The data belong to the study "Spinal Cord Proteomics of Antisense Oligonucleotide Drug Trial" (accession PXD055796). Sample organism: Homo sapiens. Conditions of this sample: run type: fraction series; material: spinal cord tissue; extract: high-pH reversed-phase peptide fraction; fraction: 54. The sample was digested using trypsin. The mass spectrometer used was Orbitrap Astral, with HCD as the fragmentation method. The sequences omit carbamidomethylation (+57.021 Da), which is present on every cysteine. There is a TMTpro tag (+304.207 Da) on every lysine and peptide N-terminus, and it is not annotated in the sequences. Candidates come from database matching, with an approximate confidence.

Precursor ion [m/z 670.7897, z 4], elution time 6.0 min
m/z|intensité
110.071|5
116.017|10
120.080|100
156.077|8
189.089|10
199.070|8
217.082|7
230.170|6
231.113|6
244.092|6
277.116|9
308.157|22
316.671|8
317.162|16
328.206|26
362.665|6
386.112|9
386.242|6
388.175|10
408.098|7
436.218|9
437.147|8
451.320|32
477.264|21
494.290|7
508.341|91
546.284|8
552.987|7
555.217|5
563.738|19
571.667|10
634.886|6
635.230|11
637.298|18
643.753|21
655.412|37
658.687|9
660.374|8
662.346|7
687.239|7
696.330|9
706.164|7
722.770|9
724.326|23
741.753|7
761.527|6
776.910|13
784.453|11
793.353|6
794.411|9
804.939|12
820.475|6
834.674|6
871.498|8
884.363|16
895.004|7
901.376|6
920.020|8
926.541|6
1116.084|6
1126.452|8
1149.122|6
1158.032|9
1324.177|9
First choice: GDCSCNQCSCFESEFGK (99%)
Modified residues: only the fixed ones
Molecular formula: C96[13C]14H168N26[15N]4O39S4
Calculated mass: 2679.1319 Da
Bond coverage: 10 of 16
Protein: Integrin beta-5 (ITGB5, P18084)
Organism: Homo sapiens
Neutral mass: 2679.130 Da
Fragment annotation: 120.08 (immonium F), 189.09 (internal ES-CO), 199.07 (internal ES-H2O), 217.08 (internal ES), 277.12 (internal FE), 328.21 (y3++), 408.10 (internal CSC), 437.15 (internal CFE), 451.32 (y1), 477.26 (b2), 508.34 (y2), 637.30 (b3), 655.41 (y3), 696.33 (a4), 724.33 (b4), 784.45 (y4), 871.50 (y5), 884.36 (b5), 1126.45 (b7)